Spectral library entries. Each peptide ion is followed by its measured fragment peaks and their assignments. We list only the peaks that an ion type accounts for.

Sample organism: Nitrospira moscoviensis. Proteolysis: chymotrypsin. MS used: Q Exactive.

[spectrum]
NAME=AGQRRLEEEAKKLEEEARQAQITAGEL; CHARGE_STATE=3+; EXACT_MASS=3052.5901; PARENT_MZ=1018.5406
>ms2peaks
1012.87  999 precursor-NH3+++; 698.89  580 b12++; 535.27  450 b9++; 1012.54  403 precursor-H2O+++; 634.84  388 b11++; 948.99  387 b16++
819.95  349 b14++; 1157.63  300 y11; 1268.68  266 b11; 470.75  265 b8++; 406.23  257 b7++; 243.13  240 y2-H2O
1657.85  239 y15; 1544.76  219 y14; 1415.71  210 y13; 755.43  177 b13++; 490.25  171 y5; 1217.63  166 b21-NH3++
359.16  164 int TAGE; 1226.15  163 b21++; 746.42  157 b13-H2O++; 1286.67  155 y12; 258.11  141 int AGE; 1282.69  129 b22++
1162.11  110 b20++; 1153.60  110 b20-NH3++; 690.88  107 b12-NH3++ M+1; 690.38  103 b12-NH3++; 811.45  103 b7; 1324.21  101 b23-H2O++
1785.94  99 y16; 1985.08  97 y18; 318.17  95 y3; 1123.55  95 b10-NH3; 940.50  93 b8; 1062.56  84 b18++
Match confidence: 99%

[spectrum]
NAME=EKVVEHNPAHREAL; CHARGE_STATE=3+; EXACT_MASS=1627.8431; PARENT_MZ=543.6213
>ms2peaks
793.43  999 y7; 240.13  592 b2-H2O; 625.34  412 y5; 339.20  215 b3-H2O; 907.48  202 y8; 686.36  181 y12++
397.22  157 y7++; 696.38  148 y6; 409.71  147 b7-H2O++; 132.10  145 y1; 522.77  121 y9++; 636.83  115 y11++
357.22  112 b3; 366.18  111 int VEH; 480.22  103 int VEHN; 488.28  89 y4; 465.25  89 int VVEH; 704.38  88 b6-H2O
381.15  78 int EHN
Match confidence: 99%

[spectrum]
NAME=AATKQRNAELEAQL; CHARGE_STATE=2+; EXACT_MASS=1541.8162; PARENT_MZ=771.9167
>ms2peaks
243.13  999 y2-NH3; 242.15  904 y2-H2O; 1212.63  606 b11; 970.51  512 b9; 1283.67  406 b12; 642.34  313 b12++
606.82  308 b11++; 485.76  287 b9++; 260.16  286 y2; 1255.69  272 a12; 143.08  271 b2; 1083.59  259 b10
314.17  252 y3-NH3; 115.09  231 a2; 542.30  181 b10++; 244.13  180 b3; 1184.65  151 a11; 132.10  125 y1
331.20  98 y3; 476.75  96 b9-H2O++
Match confidence: 99%

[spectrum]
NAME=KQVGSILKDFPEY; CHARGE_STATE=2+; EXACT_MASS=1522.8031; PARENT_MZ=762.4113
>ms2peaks
408.18  999 y3; 240.13  881 b2-NH3; 120.08  708 Imm-F; 239.15  668 b2-H2O; 136.08  602 Imm-Y; 293.11  375 y2-H2O
182.08  351 y1; 339.20  306 b3-NH3; 257.16  277 b2; 371.23  273 int GSIL; 356.23  232 b3; 1116.63  227 b10
258.15  226 int GSI; 798.36  219 y6; 555.24  206 y4; 338.22  204 b3-H2O; 613.36  182 b6; 298.18  175 b6-H2O++
698.37  170 y12++; 1267.65  166 y11
Match confidence: 99%